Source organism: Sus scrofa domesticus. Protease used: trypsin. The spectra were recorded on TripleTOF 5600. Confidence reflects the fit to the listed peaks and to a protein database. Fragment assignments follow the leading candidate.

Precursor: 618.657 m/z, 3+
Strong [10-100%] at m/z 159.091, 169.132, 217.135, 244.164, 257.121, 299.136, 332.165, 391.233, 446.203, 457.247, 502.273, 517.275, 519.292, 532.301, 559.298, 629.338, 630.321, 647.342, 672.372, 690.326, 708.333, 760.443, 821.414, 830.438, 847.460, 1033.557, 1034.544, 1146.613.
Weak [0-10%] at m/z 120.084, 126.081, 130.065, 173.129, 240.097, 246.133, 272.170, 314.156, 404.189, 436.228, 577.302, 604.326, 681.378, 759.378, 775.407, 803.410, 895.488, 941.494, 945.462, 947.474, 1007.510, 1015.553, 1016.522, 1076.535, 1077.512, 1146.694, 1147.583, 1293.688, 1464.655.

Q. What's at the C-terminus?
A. Lysine, K.

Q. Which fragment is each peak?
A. 159.091 is imm(W); 217.135 is a2; 244.164 is y2; 257.121 is internal-QQ; 314.156 is b3-H2O; 332.165 is b3; 391.233 is y3; 404.189 is internal-QQF; 502.273 is y4-NH3; 517.275 is y8 2+; 519.292 is y4; 630.321 is y5-NH3; 647.342 is y5; 690.326 is b7-H2O; 708.333 is b7; 760.443 is y6; 803.410 is b8-H2O; 821.414 is b8; 830.438 is y7-NH3; 847.460 is y7; 1007.510 is b9; 1015.553 is y8-H2O; 1016.522 is y8-NH3; 1033.557 is y8; 1076.535 is b10-H2O; 1146.613 is y9; 1293.688 is y10

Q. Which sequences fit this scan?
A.
1) LMSATGFLWSLQQFPK (secure, 99%)